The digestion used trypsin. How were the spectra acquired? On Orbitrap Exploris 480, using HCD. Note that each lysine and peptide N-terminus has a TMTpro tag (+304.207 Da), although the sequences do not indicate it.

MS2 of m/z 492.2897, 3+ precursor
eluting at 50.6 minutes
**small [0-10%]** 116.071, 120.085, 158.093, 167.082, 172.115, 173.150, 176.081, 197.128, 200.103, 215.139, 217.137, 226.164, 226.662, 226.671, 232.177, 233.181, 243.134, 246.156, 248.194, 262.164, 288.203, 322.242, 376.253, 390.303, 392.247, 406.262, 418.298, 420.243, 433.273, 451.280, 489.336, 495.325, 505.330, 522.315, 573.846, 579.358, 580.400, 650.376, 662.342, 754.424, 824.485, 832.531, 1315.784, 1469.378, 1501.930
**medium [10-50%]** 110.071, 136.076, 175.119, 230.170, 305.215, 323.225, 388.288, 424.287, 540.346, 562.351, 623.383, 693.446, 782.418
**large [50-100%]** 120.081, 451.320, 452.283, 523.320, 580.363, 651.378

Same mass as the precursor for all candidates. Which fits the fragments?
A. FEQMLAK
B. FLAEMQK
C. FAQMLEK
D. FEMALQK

Option C. A count of matched b and y ions gives 3 for A, 4 for B, 9 for C and 3 for D.

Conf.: 99%
Assigned peaks:
imm. F 120.081
int(AQ) 200.103
int(LE-CO) 215.139
y1++ 226.164
int(LE) 243.134
cleaved tag 305.215
a1 424.287
y1 451.320
b1 452.283
a2 495.325
b2 523.320
y2-H2O 562.351
y2 580.363
a3 623.383
b3 651.378
y3 693.446
a4 754.424
b4 782.418
y4 824.485